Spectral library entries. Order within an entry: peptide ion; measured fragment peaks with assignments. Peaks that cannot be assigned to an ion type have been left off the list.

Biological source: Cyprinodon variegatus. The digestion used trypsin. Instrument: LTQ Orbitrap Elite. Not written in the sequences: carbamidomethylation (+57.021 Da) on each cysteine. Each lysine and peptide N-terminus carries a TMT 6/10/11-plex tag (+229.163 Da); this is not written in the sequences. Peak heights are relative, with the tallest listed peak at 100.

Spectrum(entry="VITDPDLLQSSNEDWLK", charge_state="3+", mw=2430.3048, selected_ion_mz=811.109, peaks=[
    (230.172,18,"intact tag"),
    (329.240,21,"b1"),
    (376.277,35,"y1"),
    (442.323,20,"b2"),
    (489.359,19,"y2"),
    (658.397,51,"b4"),
    (675.436,12,"y3"),
    (870.478,100,"b6"),
    (983.553,14,"b7")
])
Confidence: firm, 99%

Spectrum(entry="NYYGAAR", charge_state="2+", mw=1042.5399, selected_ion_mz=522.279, peaks=[
    (112.087,12,"imm(R-NH3)"),
    (136.076,79,"imm(Y)"),
    (158.092,32,"y1-NH3"),
    (175.119,100,"y1"),
    (229.130,29,"y2-NH3"),
    (230.170,64,"intact tag"),
    (246.156,7,"y2"),
    (292.129,16,"internal YGA"),
    (300.167,8,"y3-NH3"),
    (316.218,19,"a1"),
    (317.193,10,"y3"),
    (344.213,63,"b1"),
    (357.189,8,"y4-NH3"),
    (374.215,16,"y4"),
    (384.155,8,"internal YYG"),
    (479.280,23,"a2"),
    (507.277,69,"b2"),
    (520.249,14,"y5-NH3"),
    (537.277,12,"y5"),
    (642.344,12,"a3"),
    (670.337,30,"b3"),
    (699.365,5,"a4"),
    (700.339,25,"y6"),
    (727.361,84,"b4"),
    (770.404,21,"a5"),
    (798.398,20,"b5"),
    (1043.545,86,"p")
])
Confidence: firm, 99%

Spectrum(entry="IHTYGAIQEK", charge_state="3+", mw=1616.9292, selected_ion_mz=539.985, peaks=[
    (101.070,4,"imm(Q)"),
    (110.071,16,"imm(H)"),
    (136.076,34,"imm(Y)"),
    (221.092,6,"internal YG"),
    (230.170,69,"intact tag"),
    (237.123,6,"internal TY-CO"),
    (239.114,2,"internal HT"),
    (242.150,1,"internal IQ"),
    (265.118,5,"internal TY"),
    (292.128,2,"internal YGA"),
    (308.187,8,"y3-H2O^2+"),
    (315.259,24,"a1"),
    (322.140,4,"internal TYG"),
    (343.254,44,"b1"),
    (376.276,48,"y1"),
    (452.319,11,"a2"),
    (480.313,100,"b2"),
    (487.307,10,"y2-H2O"),
    (505.318,44,"y2"),
    (553.366,30,"a3"),
    (563.350,35,"b3-H2O"),
    (581.361,68,"b3"),
    (615.366,4,"y3-H2O"),
    (616.350,30,"y3-NH3"),
    (633.377,45,"y3"),
    (716.429,22,"a4"),
    (726.415,11,"b4-H2O"),
    (744.424,14,"b4"),
    (746.461,10,"y4"),
    (783.436,8,"b5-H2O"),
    (801.445,87,"b5"),
    (817.496,2,"y5"),
    (844.489,13,"a6"),
    (872.482,20,"b6"),
    (874.521,8,"y6")
])
Confidence: firm, 99%